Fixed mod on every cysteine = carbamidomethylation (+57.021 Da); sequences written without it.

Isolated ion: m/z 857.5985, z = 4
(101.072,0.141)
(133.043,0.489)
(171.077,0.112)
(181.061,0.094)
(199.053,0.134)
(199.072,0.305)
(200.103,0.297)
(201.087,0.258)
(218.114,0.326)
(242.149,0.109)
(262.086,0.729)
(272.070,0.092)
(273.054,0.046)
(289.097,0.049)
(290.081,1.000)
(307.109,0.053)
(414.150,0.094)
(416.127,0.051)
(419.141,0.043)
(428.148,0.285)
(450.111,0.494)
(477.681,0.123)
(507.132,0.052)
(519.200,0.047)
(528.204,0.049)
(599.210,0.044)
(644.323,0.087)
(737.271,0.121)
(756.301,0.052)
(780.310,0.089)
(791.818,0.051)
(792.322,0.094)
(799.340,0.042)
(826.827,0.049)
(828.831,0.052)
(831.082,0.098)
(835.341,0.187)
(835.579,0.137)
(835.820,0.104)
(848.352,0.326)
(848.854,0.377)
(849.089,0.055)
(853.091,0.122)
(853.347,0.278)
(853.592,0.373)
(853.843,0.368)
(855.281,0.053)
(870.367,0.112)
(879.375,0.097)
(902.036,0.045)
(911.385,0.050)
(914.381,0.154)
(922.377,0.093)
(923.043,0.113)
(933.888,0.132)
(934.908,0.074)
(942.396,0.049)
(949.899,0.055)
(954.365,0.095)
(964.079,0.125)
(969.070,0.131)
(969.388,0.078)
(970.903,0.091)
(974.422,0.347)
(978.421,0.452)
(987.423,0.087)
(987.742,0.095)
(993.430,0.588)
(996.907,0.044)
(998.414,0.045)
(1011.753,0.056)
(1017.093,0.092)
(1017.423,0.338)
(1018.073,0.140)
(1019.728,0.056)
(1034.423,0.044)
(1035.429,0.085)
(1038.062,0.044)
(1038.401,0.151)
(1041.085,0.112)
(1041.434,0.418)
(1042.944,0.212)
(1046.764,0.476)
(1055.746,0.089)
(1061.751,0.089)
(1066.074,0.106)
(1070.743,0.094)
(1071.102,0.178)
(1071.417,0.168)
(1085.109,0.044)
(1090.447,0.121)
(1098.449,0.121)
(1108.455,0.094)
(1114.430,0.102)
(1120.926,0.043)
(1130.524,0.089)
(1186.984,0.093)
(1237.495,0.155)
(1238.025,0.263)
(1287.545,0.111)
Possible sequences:
- CECGPGGHVTCQEGAACGPHEECRLEDGVQA | 90%
Calculated monoisotopic mass: 3426.3540 Da | Cleavages seen: 12 of 30 | Protein: IgGFc-binding protein (FCGBP, Q9Y6R7) | Organism: Homo sapiens | Stretches of unproven order: C1-E2, P5-G6, G7-H8, C11-Q12, A16-V29, Q30-A31
Identified fragments: 218.114 [y2], 914.381 [y16^2], 949.899 [y17^2], 978.421 [y18^2], 1042.944 [y19^2], 1186.984 [y21^2], 1237.495 [y22^2], 923.043 [y25^3], 974.422 [y27^3], 993.430 [y28^3], 1046.764 [y29^3], 290.081 [b2], 450.111 [b3], 507.132 [b4], 855.281 [b8], 428.148 [b8^2], 954.365 [b9], 477.681 [b9^2], 528.204 [b10^2], 1070.743 [b29^3], 200.103 [y2-H2O], 201.087 [y2-NH3], 1287.545 [y11-H2O], 870.367 [y15-NH3^2], 1034.423 [y19-NH3^2], 1098.449 [y20-NH3^2], 272.070 [b2-H2O], 419.141 [b8-H2O^2], 519.200 [b10-H2O^2], 599.210 [b11-H2O^2], 133.043 [a1], 262.086 [a2], 853.091 [parent-H2O^4], 853.347 [parent-NH3^4], 289.097 [internal CQ], 101.072 [imm. Q], 853.592 [parent-NH3^4+i], 853.843 [parent-NH3^4+2i]

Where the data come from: Taxonomy: Homo sapiens. Experimental condition: material: colorectal tissue, microdissected cells (FFPE); clinical group: adenoma. Fragmentation technique: HCD.